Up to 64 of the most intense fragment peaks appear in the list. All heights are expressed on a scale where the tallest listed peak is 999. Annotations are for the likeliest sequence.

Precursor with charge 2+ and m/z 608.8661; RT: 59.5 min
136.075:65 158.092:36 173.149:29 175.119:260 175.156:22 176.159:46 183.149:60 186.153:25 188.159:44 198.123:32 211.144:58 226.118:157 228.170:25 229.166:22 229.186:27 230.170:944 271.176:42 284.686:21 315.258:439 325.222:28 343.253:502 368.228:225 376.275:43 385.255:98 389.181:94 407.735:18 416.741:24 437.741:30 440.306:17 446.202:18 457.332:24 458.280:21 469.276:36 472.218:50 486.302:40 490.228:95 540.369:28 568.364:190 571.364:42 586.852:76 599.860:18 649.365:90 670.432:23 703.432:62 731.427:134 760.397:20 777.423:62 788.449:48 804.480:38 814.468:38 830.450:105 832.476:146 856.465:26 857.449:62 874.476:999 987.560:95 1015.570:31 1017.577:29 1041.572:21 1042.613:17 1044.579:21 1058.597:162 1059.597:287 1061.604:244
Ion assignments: imm. Y 136.075, y1-17 158.092, y1 175.119, internal PL-28 183.149, internal PQ-28 198.123, internal PL 211.144, internal PQ 226.118, tag ion 230.170, y2-17 271.176, a1 315.258, b1 343.253, y3-17 368.228, y3 385.255, internal PQY 389.181, y7(2+) 437.741, b2 440.306, y4-17 469.276, y4 486.302, internal PQYT 490.228, a3 540.369, b3 568.364, precursor-18(2+) 599.860, y5 649.365, a4 703.432, b4 731.427, y6-17 760.397, y6 777.423, a5 804.480, b5-18 814.468, b5 832.476, y7-18 856.465, y7-17 857.449, y7 874.476, b7 1042.613
Putative peptide: [TMT6plex]-LPQYTPLR (0.99)
Modifications: a TMT 6/10/11-plex tag on the N-terminus
Explained intensity: 76%
Bond coverage: 6 of 7
Protein's organism: Drosophila melanogaster

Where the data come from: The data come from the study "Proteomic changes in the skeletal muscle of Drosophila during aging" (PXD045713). The sample under study is from Drosophila melanogaster. Experimental condition: run type: fraction series; strain: w1118; material: thorax (skeletal muscle), male; mixed conditions: age 1 week and 8 weeks; fraction: 4. Peptides were generated by digestion with trypsin. MS/MS on Orbitrap Fusion, fragmentation by HCD.